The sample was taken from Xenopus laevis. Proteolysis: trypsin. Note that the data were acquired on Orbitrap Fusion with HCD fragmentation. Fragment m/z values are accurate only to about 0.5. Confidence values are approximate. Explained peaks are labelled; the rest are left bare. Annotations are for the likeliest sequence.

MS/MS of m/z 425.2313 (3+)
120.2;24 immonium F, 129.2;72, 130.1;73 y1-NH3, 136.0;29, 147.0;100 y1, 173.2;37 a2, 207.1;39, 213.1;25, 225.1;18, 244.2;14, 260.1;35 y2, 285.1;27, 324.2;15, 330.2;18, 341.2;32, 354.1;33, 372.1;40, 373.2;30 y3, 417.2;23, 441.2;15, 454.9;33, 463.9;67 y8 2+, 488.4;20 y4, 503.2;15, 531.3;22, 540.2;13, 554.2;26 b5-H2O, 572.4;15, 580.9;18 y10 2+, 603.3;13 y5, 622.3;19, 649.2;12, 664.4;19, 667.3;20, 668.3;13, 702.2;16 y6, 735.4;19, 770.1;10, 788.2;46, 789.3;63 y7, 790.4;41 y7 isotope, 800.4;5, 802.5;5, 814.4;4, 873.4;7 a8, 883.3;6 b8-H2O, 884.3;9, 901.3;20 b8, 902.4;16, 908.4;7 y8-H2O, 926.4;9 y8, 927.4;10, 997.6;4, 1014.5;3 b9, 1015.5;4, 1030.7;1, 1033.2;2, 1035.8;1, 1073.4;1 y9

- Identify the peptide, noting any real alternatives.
  - LSFHSVDDLIK 0.99